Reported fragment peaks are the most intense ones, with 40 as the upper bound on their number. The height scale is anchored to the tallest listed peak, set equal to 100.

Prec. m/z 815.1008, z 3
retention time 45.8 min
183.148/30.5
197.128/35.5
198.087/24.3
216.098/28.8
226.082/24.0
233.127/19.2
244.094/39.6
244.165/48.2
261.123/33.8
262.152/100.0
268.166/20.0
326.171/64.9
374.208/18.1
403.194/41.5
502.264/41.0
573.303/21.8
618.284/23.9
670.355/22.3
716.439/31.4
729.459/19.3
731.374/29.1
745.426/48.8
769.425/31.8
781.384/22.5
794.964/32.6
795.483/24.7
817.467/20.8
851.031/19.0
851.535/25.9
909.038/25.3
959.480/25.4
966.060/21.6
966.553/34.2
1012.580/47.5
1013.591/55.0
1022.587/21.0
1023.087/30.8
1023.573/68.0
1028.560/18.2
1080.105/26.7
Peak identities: 244.165 y2, 745.426 y7, 1012.580 y10, 731.374 b8, 959.480 b10, 1013.591 y10 iso1
Call: IAAFADAAVEPIDFPVAPAYAVPK (uncertain)
Measured neutral mass: 2442.281 Da

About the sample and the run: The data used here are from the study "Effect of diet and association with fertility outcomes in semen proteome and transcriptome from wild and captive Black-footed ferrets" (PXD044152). The material is from Mustela nigripes. Experimental condition: material: semen (pooled by diet group); method: C18 nanoLC 60 min, Orbitrap Exploris 480, data-dependent acquisition. The digesting enzyme was trypsin.